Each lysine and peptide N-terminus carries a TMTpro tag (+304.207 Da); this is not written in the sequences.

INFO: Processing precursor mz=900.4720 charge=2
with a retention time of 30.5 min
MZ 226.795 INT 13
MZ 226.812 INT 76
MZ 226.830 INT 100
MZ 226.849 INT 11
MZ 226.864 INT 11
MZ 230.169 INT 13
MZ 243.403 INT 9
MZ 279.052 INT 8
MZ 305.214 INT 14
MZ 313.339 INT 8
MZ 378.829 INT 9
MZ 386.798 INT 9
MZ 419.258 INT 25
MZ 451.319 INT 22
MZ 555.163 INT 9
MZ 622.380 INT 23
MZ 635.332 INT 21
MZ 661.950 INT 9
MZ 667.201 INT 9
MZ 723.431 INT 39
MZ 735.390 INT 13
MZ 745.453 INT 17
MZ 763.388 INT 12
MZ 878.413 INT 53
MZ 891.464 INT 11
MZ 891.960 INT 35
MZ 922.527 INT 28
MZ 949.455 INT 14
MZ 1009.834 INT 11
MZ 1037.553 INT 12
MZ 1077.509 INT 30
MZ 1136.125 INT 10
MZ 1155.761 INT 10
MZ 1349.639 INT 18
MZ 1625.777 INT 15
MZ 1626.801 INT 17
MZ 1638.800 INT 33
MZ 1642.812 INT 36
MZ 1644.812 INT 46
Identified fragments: 451.319 y1 +K | 622.380 y3 +GN | 723.431 y4 +T | 922.527 y6 +AQ | 1037.553 y7 +D | 419.258 b1 +N | 635.332 b3 +SE | 763.388 b5 +GA | 878.413 b6 +D | 949.455 b7 +A | 1077.509 b8 +Q | 735.390 a5 | 891.464 precursor-H2O^2+ | 891.960 precursor-NH3^2+ | 305.214 cleaved tag
Best hit: NSEGADAQTGNK (0.99)
Modified residues: only the fixed ones
Elemental formula: C61[13C]14H124N18[15N]4O28
Order not fixed by the main ion series: S2-E3, G4-A5, G10-N11

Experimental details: Proteolytic enzyme: trypsin. These spectra were measured on Orbitrap Fusion Lumos.